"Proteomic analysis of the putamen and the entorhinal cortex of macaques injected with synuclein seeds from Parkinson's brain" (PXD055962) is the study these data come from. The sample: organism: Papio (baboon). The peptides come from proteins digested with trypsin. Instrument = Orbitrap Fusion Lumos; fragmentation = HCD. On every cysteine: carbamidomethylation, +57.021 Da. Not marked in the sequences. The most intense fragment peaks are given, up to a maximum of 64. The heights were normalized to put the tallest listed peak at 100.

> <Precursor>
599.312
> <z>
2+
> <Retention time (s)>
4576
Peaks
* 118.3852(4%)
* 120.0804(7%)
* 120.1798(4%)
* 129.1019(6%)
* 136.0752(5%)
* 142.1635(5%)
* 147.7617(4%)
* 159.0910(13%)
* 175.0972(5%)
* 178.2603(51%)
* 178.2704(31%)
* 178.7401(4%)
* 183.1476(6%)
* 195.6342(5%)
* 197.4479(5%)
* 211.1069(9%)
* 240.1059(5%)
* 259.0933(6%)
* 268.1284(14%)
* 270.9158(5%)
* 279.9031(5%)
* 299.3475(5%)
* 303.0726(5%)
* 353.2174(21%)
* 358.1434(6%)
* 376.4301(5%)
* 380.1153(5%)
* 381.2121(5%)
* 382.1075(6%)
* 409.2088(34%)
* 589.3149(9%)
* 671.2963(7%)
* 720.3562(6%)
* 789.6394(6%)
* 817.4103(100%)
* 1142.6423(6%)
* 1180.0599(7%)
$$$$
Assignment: IN[-17.0265]GIPMEELAK
Match confidence: moderate, 75%
Close rivals: anything else (very low, 25%)
Observed mass: 1196.609 Da
Identified fragments:
- y7, 817.41
- y7++, 409.21
- a4, 353.22
- b3, 268.13
- y5, 589.31
- b2, 211.11
- y6, 720.36
- internal-PME, 358.14
- y1-H2O, 129.10
- internal-EE, 259.09
- b4, 381.21